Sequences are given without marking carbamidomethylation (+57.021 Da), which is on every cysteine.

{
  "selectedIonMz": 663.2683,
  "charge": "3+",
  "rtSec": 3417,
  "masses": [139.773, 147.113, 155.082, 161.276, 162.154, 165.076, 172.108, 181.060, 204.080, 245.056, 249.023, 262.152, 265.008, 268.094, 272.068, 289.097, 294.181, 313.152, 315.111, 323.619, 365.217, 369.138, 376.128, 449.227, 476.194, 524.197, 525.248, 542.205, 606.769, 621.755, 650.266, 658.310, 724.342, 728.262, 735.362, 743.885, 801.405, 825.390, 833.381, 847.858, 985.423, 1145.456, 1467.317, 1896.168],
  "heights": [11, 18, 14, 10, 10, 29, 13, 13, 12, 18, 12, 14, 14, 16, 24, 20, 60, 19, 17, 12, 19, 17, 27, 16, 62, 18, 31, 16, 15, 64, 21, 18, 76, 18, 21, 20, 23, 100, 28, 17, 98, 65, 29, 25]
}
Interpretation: QCSPSQGPCCTAQCAFK as its M+1 isotope, highly likely
Mods: only the fixed ones | Elemental formula: C78H123N25O28S4 | Monoisotopic mass: 1985.7852 Da | From protein: Disintegrin and metalloproteinase domain-containing protein 10 (ADAM10, O14672) | Location: 502-518 | Taxon: Homo sapiens | Neutral mass: 1986.783 Da (M+1 peak) | Residues whose order the peaks leave open: Q1-C2, P4-Q6, A12-Q13
Interpreted peaks:
147.113 → y1
294.181 → y2
365.217 → y3
525.248 → y4
724.342 → y6
825.390 → y7
985.423 → y8
1145.456 → y9
621.755 → y10²⁺
650.266 → y11²⁺
289.097 → b2
376.128 → b3
272.068 → b2-NH3
542.205 → b5-H2O
728.262 → b7-NH3
155.082 → internal GP
313.152 → internal PSQ
315.111 → internal GPC

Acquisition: Origin (species): Homo sapiens. Proteins were digested with trypsin. The fragments were produced by HCD.